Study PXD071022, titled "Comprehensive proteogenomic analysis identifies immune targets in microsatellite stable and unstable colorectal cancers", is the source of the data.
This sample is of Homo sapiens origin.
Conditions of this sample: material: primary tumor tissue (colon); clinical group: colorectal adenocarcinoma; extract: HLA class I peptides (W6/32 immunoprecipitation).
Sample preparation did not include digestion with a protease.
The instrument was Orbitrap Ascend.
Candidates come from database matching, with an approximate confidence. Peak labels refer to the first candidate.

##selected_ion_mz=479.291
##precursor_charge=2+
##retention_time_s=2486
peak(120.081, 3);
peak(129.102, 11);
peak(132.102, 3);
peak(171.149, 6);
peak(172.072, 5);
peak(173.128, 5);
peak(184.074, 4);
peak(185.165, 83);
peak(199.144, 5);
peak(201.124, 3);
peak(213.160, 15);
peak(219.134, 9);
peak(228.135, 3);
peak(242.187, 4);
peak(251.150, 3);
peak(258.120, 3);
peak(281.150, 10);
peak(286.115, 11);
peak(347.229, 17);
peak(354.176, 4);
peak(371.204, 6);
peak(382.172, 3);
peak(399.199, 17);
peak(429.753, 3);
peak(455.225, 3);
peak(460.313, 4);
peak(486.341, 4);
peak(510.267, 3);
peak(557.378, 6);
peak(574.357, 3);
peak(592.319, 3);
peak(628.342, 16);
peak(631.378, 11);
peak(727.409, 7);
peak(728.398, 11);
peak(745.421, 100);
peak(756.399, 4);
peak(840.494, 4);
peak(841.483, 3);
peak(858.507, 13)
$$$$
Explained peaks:
- 172.072: int. NG
- 185.165: a2
- 201.124: y2-H2O
- 213.160: b2
- 219.134: y2
- 228.135: int. IN
- 242.187: int. IK
- 286.115: int. NGN
- 347.229: y3
- 399.199: int. INGN
- 429.753: y8^2
- 460.313: y4
- 574.357: y5
- 631.378: y6
- 727.409: y7-H2O
- 728.398: y7-NH3
- 745.421: y7
- 840.494: b8
- 841.483: y8-NH3
- 858.507: y8
Shortlist:
#1 VINGNIKTV (prob. 99%)
Chemical formula: C42H76N12O13
Theoretical neutral mass: 956.5655 Da
Matched intensity: 76%
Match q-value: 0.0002
Source protein: Eukaryotic translation initiation factor 3 subunit G (EIF3G, O75821)
Organism: Homo sapiens
Precursor neutral mass: 956.567 Da
Residues whose order the peaks leave open: none